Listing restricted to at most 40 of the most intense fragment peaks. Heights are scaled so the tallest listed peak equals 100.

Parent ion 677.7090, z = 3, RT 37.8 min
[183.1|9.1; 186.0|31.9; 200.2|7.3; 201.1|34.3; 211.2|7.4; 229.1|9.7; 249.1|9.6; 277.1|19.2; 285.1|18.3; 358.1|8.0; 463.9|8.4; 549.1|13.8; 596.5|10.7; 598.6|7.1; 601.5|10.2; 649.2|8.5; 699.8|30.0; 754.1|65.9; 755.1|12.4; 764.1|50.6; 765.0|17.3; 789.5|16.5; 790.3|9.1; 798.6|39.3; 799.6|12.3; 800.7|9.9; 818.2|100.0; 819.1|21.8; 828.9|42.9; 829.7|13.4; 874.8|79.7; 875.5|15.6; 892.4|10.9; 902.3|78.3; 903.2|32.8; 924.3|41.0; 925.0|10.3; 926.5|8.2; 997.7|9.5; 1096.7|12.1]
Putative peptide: EVFEETTVVAKPTGLVGVR - almost certain, 99%
Mods: none | Molecular formula: C91H151N23O29 | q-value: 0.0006 | Protein match: NUDIX hydrolase (Ccel_0230, B8I537) | Position in protein: 59-77 | Organism: Ruminiclostridium cellulolyticum | Measured neutral mass: 2030.105 Da | Stretches of unproven order: E1-V2, P12-R19
Peak assignments: {"a2": 201.1, "b2-H2O": 211.2, "b2": 229.1, "b3-H2O": 358.1, "y9²⁺": 463.9, "y11²⁺": 549.1, "y12²⁺": 598.6, "y13²⁺": 649.2, "y14²⁺": 699.8, "y15²⁺": 764.1, "y8": 798.6, "y8 isotope": 799.6, "y16²⁺": 828.9, "y17²⁺": 902.3, "y9": 926.5, "y10": 997.7, "y11": 1096.7}

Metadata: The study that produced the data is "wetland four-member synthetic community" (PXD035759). Conditions of this sample: organism: Ruminiclostridium cellulolyticum + Desulfovibrio vulgaris + Methanospirillum hungatei + Methanosaeta concilii; strain: H10 + Hildenborough + JF-1 + GP6; material: cells (quad-culture cell pellet); medium: modified VM medium with 10 g/L cellulose. Peptides were generated by digestion with trypsin. The fragmentation method was HCD, and the measurements were made on LTQ Orbitrap Elite. Fragment masses are of low resolution, good to about 0.5 m/z.